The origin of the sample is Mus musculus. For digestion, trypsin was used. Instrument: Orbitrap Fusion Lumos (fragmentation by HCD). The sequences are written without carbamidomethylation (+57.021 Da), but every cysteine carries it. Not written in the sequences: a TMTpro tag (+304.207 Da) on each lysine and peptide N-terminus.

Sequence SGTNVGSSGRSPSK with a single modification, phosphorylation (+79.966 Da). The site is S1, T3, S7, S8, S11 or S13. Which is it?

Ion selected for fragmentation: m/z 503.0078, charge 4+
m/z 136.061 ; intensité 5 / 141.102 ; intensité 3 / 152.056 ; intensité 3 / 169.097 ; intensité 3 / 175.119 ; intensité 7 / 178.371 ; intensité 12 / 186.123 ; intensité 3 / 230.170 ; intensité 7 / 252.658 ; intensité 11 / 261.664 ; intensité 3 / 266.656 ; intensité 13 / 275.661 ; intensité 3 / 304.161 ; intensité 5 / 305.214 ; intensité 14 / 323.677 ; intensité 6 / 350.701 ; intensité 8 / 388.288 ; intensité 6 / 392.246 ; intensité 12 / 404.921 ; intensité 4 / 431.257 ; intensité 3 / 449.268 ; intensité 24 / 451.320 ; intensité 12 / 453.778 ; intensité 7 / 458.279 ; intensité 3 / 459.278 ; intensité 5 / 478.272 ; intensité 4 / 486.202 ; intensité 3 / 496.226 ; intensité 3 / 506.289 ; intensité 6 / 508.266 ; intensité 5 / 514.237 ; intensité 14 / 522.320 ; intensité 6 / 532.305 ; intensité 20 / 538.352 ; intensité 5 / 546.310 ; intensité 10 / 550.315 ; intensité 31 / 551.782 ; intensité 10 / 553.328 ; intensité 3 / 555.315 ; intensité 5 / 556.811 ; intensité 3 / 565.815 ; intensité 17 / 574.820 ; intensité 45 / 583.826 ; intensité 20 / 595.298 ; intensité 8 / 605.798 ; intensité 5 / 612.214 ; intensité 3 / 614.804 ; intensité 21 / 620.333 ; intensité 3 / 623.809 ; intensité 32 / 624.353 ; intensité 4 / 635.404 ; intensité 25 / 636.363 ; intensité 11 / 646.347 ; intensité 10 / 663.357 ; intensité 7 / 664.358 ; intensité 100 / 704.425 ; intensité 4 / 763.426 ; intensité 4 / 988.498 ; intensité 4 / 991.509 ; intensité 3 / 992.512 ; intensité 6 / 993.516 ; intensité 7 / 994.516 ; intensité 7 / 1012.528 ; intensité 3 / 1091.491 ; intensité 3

Putting the modification on S11 matches y2 at 538.352 and y3 at 635.404; putting it on S13 does not. y6^2 at 508.266 and b8 at 994.516 can be matched with the modification on S11, but not with it on S8. Placement on S11 fits y6^2 at 508.266, y7^2 at 551.782 and b8 at 994.516; placement on S7 does not. Position of the modification: S11. Written out: SGTNVGSSGRS[+79.9663]PSK.

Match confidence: 90%
Peak annotations: b4 = 664.358, y9-H3PO4^2 = 574.820, y9^2 = 623.809, b3 = 550.315, y3 = 635.404, b2 = 449.268, y9-H2O^2 = 614.804, b3-H2O = 532.305, intact tag = 305.214, b1 = 392.246, y1 = 451.320, a4 = 636.363, y7^2 = 551.782, y8-H3PO4^2 = 546.310, b4-H2O = 646.347, y8^2 = 595.298, b8 = 994.516, a3 = 522.320, y6^2 = 508.266, y6-H3PO4^2 = 459.278, y2 = 538.352, y10-H3PO4^2 = 624.353, b5 = 763.426, y4-H3PO4 = 704.425, b2-H2O = 431.257